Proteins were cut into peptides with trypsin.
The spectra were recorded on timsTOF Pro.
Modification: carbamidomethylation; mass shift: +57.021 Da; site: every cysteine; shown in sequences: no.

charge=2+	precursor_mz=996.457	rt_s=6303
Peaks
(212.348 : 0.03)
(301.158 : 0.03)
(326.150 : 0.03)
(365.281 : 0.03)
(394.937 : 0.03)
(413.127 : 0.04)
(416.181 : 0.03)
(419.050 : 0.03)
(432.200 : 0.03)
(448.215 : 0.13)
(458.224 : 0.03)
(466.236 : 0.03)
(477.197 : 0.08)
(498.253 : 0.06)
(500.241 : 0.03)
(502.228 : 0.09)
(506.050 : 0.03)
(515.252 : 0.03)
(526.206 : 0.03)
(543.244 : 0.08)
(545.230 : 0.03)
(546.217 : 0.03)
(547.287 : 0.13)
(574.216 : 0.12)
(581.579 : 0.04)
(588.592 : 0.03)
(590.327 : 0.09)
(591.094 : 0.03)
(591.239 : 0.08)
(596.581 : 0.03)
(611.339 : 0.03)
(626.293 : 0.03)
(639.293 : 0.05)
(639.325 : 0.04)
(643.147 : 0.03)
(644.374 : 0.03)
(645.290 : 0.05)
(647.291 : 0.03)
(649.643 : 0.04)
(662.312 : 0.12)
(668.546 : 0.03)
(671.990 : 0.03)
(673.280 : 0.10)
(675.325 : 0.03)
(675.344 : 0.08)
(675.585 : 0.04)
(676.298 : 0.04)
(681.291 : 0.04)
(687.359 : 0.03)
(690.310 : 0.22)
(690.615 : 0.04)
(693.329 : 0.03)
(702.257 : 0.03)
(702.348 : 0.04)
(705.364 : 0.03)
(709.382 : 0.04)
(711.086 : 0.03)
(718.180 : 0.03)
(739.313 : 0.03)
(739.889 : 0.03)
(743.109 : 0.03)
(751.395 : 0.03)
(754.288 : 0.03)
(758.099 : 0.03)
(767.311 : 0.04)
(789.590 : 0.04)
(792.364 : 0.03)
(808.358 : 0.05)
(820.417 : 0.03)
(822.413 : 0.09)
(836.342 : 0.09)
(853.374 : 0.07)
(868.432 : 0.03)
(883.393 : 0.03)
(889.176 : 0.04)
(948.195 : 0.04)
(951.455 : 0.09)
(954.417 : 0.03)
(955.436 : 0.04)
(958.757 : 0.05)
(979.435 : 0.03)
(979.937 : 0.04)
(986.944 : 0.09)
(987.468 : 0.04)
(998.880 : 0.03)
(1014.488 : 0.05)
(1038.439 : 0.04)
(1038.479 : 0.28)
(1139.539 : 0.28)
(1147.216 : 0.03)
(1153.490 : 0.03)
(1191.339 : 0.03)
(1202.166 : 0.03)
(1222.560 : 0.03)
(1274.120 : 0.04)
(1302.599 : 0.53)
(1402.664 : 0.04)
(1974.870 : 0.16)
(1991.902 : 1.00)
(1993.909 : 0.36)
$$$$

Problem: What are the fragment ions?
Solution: 448.215 (y4); 547.287 (y5); 675.344 (y6); 822.413 (y7); 951.455 (y8); 1038.479 (y9); 1139.539 (y10); 1302.599 (y11); 477.197 (b4); 591.239 (b5); 690.310 (b6); 853.374 (b7); 954.417 (b8); 574.216 (b5-NH3); 673.280 (b6-NH3); 836.342 (b7-NH3); 662.312 (a6); 1991.902 (precursor)

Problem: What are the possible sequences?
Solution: FDVDNVYTSEFQVSGER
ID confidence: very strong, 99%